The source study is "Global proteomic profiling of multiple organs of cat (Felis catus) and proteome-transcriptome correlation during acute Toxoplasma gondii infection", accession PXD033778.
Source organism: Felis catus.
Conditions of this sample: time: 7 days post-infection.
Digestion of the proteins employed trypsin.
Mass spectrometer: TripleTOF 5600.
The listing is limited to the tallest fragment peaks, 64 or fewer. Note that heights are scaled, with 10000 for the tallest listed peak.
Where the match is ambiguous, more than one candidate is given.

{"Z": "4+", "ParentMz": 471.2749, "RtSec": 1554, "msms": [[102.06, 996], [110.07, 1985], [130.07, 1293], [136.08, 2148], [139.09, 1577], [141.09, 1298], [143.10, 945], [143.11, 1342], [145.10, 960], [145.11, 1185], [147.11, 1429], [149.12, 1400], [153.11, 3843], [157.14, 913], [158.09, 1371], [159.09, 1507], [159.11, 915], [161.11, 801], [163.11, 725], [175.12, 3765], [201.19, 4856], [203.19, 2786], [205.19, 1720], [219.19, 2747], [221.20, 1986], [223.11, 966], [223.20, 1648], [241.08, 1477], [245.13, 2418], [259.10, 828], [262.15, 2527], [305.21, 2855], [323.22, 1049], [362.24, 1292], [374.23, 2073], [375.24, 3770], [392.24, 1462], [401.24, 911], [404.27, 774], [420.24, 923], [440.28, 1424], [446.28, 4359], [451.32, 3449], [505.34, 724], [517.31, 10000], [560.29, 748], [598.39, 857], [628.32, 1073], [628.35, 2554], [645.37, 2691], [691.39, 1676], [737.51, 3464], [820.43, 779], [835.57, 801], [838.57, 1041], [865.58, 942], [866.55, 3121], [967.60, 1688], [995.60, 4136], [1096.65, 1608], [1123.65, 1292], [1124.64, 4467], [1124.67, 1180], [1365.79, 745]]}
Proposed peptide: (itraq8)-K(itraq8)EEELQAALSR (secure)
Error: -4.0 ppm
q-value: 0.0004
Protein: Myosin heavy chain 11 (MYH11, A0ABI7XLU1)
Position in protein: 1095-1105
Order not fixed by the main ion series: none
Peak labels:
* 175.12 = y1+ +R
* 262.15 = y2+ +S
* 375.24 = y3+ +L
* 446.28 = y4+ +A
* 517.31 = y5+ +A
* 645.37 = y6+ +Q
* 737.51 = b1+ +(itraq8)-K(itraq8)
* 866.55 = b2+ +E
* 995.60 = b3+ +E
* 1124.64 = b4+ +E
* 1365.79 = b6+ +LQ
* 158.09 = y1-NH3+
* 245.13 = y2-NH3+
* 628.35 = y6-NH3+
* 838.57 = a2+
* 967.60 = a3+
* 102.06 = Imm-E
* 305.21 = tag ion